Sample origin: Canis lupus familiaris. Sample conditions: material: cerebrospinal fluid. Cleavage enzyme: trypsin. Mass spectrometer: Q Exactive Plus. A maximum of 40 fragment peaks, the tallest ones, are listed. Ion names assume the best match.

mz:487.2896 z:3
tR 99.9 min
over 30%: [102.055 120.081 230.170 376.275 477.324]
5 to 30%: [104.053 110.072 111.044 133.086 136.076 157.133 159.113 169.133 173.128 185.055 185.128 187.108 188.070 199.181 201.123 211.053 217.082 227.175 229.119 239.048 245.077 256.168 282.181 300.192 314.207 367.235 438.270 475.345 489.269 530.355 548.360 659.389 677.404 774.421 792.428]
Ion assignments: 376.275 is y1, 477.324 is y2, 548.360 is y3, 677.404 is y4, 792.428 is y5, 187.108 is b2, 300.192 is b3, 530.355 is y3-H2O, 659.389 is y4-H2O, 774.421 is y5-H2O, 282.181 is b3-H2O, 159.113 is a2, 157.133 is internal-LA-CO, 173.128 is internal-SL-CO, 185.128 is internal-LA, 199.181 is internal-LL-CO, 201.123 is internal-SL, 217.082 is internal-DE-CO, 227.175 is internal-LL, 229.119 is internal-ID, 245.077 is internal-DE, 256.168 is internal-LAA, 314.207 is internal-SLL, 102.055 is imm(E), 230.170 is cleaved tag
Best match: VSLLAAIDEATK[+229.1629], firm
Modified residues: a TMT 6/10/11-plex tag on K12
Calculated monoisotopic mass: 1458.8496 Da
Precursor error: -1.8 ppm
Explained intensity: 76%
Bond coverage: 7 of 11
From protein: Apolipoprotein A-I (APOA1, P02648)
Position in protein: 250-261
Species: Canis lupus
Order taken from the database: V1-S2, L4-I7